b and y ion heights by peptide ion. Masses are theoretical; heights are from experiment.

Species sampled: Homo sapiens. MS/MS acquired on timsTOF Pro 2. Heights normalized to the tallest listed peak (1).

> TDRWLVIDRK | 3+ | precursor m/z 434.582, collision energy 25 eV
```text
771.4148 : 0.31 "b6"
743.4774 : 0.56 "y6"
672.3464 : 0.70 "b5"
630.3933 : 0.34 "y5"
600.8460 : 0.87 "y9++"
559.2623 : 0.34 "b4"
543.3326 : 0.49 "y8++"
531.3250 : 1.00 "y4"
418.2408 : 0.57 "y3"
373.1830 : 0.74 "b3"
303.2139 : 0.60 "y2"
```

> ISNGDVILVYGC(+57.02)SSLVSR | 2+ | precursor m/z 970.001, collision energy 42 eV
```text
1452.7880 : 0.12 "y13"
1353.7195 : 0.13 "y12"
1240.6354 : 0.14 "y11"
1127.5514 : 0.24 "y10"
1074.5830 : 0.35 "b10"
1028.4829 : 0.32 "y9"
911.5197 : 0.14 "b9"
865.4196 : 0.17 "y8"
812.4512 : 0.07 "b8"
808.3982 : 0.29 "y7"
699.3672 : 0.30 "b7"
648.3675 : 0.11 "y6"
586.2831 : 1.00 "b6"
561.3355 : 0.15 "y5"
487.2147 : 0.34 "b5"
474.3035 : 0.20 "y4"
372.1878 : 0.26 "b4"
361.2194 : 0.26 "y3"
```

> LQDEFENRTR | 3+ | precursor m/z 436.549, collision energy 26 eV
```text
822.4217 : 0.13 "y6"
762.3304 : 0.32 "b6"
675.3533 : 0.47 "y5"
597.7785 : 1.00 "y9++"
546.3107 : 0.15 "y4"
533.7493 : 0.78 "y8++"
476.2358 : 0.45 "y7++"
411.7145 : 0.54 "y6++"
338.1803 : 0.58 "y5++"
```

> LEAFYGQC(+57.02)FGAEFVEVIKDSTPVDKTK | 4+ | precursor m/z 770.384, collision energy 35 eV
```text
1459.8003 : 0.24 "y13"
1373.5830 : 0.24 "b12"
1330.7577 : 0.03 "y12"
1309.6439 : 0.05 "y23++"
1244.5405 : 0.20 "b11"
1231.6892 : 0.09 "y11"
1228.1123 : 0.16 "y22++"
1199.6016 : 0.16 "y21++"
1173.5034 : 0.15 "b10"
1135.5723 : 0.24 "y20++"
1118.6052 : 0.44 "y10"
1116.4819 : 0.14 "b9"
1055.5570 : 0.40 "y19++"
990.5102 : 0.28 "y9"
982.0228 : 0.91 "y18++"
969.4135 : 0.18 "b8"
953.5120 : 0.26 "y17++"
917.9935 : 0.85 "y16++"
875.4833 : 0.29 "y8"
853.4722 : 1.00 "y15++"
809.3828 : 0.40 "b7"
788.4512 : 0.08 "y7"
779.9380 : 0.40 "y14++"
730.4037 : 0.37 "y13++"
687.4036 : 0.46 "y6"
681.3243 : 0.15 "b6"
665.8824 : 0.25 "y12++"
624.3028 : 0.32 "b5"
616.3483 : 0.24 "y11++"
590.3508 : 0.09 "y5"
559.8062 : 0.21 "y10++"
491.2824 : 0.34 "y4"
461.2395 : 0.32 "b4"
376.2554 : 0.26 "y3"
344.2054 : 0.35 "y6++"
314.1711 : 0.09 "b3"
248.1605 : 0.22 "y2"
243.1339 : 0.39 "b2"
```

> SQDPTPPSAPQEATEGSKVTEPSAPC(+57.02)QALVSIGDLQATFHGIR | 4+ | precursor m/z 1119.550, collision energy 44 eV
```text
1414.7438 : 0.32 "y13"
1284.6473 : 0.66 "y24++"
1214.6277 : 0.48 "y11"
1169.6023 : 0.32 "y22++"
1121.0759 : 0.76 "y21++"
1042.5792 : 0.24 "y9"
1004.9766 : 0.47 "b20++"
929.4952 : 0.48 "y8"
881.4000 : 0.55 "b9"
810.3629 : 0.35 "b8"
801.4366 : 0.52 "y7"
664.3595 : 1.00 "y12++"
626.2780 : 0.48 "b6"
607.8174 : 0.86 "y11++"
529.2253 : 0.68 "b5"
482.2834 : 0.58 "y4"
428.1776 : 0.55 "b4"
331.1248 : 0.75 "b3"
```

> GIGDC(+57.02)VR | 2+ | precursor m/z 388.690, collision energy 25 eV
```text
606.2664 : 1.00 "y5"
549.2449 : 0.08 "y4"
434.2180 : 0.13 "y3"
274.1874 : 0.06 "y2"
228.1343 : 0.05 "b3"
```

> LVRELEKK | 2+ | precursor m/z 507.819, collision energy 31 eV
```text
901.5466 : 0.20 "y7"
868.5251 : 0.82 "b7"
802.4781 : 0.26 "y6"
740.4301 : 1.00 "b6"
646.3770 : 0.44 "y5"
611.3875 : 0.70 "b5"
517.3344 : 0.20 "y4"
498.3035 : 0.28 "b4"
369.2609 : 0.51 "b3"
275.2078 : 0.47 "y2"
```

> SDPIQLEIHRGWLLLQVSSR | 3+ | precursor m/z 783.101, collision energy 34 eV
```text
1246.6538 : 0.05 "b11"
1158.6630 : 0.15 "y10"
1087.0918 : 0.20 "b19++"
1073.1182 : 0.35 "y18++"
1033.5312 : 0.18 "b9"
1024.5918 : 0.35 "y17++"
968.0498 : 0.74 "y16++"
950.5256 : 0.31 "b16++"
915.5622 : 0.29 "y8"
904.0205 : 0.83 "y15++"
896.4724 : 0.20 "b8"
886.4963 : 0.34 "b15++"
847.4785 : 0.55 "y14++"
829.9543 : 0.40 "b14++"
802.4781 : 0.33 "y7"
783.3883 : 0.34 "b7"
782.9572 : 0.71 "y13++"
773.4122 : 0.32 "b13++"
726.4152 : 0.45 "y12++"
716.8702 : 1.00 "b12++"
689.3940 : 0.51 "y6"
657.8857 : 0.39 "y11++"
654.3457 : 0.19 "b6"
623.8306 : 0.40 "b11++"
595.3198 : 0.37 "b10++"
576.3100 : 0.74 "y5"
541.2617 : 0.48 "b5"
448.2514 : 0.11 "y4"
413.2031 : 0.59 "b4"
349.1830 : 0.31 "y3"
300.1190 : 0.63 "b3"
262.1510 : 0.40 "y2"
```

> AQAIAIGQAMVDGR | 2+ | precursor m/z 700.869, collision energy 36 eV
```text
1201.6357 : 0.39 "y12"
1017.5146 : 0.29 "y10"
946.4775 : 0.33 "y9"
833.3934 : 1.00 "y8"
776.3719 : 0.67 "y7"
648.3134 : 0.51 "y6"
577.2762 : 0.39 "y5"
455.2613 : 0.31 "b5"
384.2242 : 0.55 "b4"
```

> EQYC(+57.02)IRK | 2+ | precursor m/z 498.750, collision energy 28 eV
```text
867.4506 : 0.07 "y6"
850.3876 : 0.03 "b6"
739.3920 : 1.00 "y5"
581.2025 : 0.10 "b4"
576.3286 : 0.59 "y4"
421.1718 : 0.12 "b3"
416.2980 : 0.18 "y3"
303.2139 : 0.26 "y2"
258.1085 : 0.17 "b2"
```

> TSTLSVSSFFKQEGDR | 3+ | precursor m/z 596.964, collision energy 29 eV
```text
1386.6648 : 0.19 "y12"
1299.6328 : 0.17 "y11"
1200.5643 : 0.10 "y10"
1113.5323 : 0.18 "y9"
1026.5004 : 0.12 "y8"
879.4319 : 0.29 "y7"
844.4179 : 0.17 "y15++"
800.9019 : 0.24 "y14++"
750.3781 : 0.30 "y13++"
750.3724 : 0.27 "b14++"
732.3635 : 0.11 "y6"
693.8361 : 1.00 "y12++"
650.3200 : 0.52 "y11++"
604.2686 : 0.23 "y5"
600.7858 : 0.42 "y10++"
557.2698 : 0.13 "y9++"
513.7538 : 0.11 "y8++"
490.2508 : 0.15 "b5"
476.2100 : 0.25 "y4"
440.2196 : 0.21 "y7++"
403.2187 : 0.09 "b4"
366.6854 : 0.40 "y6++"
347.1674 : 0.09 "y3"
290.1347 : 0.19 "b3"
```

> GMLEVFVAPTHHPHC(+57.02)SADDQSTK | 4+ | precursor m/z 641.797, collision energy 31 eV
```text
1245.5165 : 0.23 "y11"
1148.4636 : 0.20 "y10"
1067.4922 : 0.05 "y19++"
1017.9579 : 0.37 "y18++"
1011.4048 : 0.33 "y9"
944.4238 : 0.27 "y17++"
894.8895 : 0.80 "y16++"
859.3710 : 0.60 "y15++"
851.3741 : 0.15 "y8"
776.4011 : 0.07 "b7"
764.3421 : 0.19 "y7"
760.3208 : 0.27 "y13++"
693.3050 : 0.35 "y6"
691.7913 : 0.27 "y12++"
677.3327 : 0.27 "b6"
623.2618 : 1.00 "y11++"
578.2780 : 0.24 "y5"
574.7355 : 0.54 "y10++"
530.2643 : 0.37 "b5"
463.2511 : 0.40 "y4"
302.1533 : 0.23 "b3"
248.1605 : 0.28 "y2"
```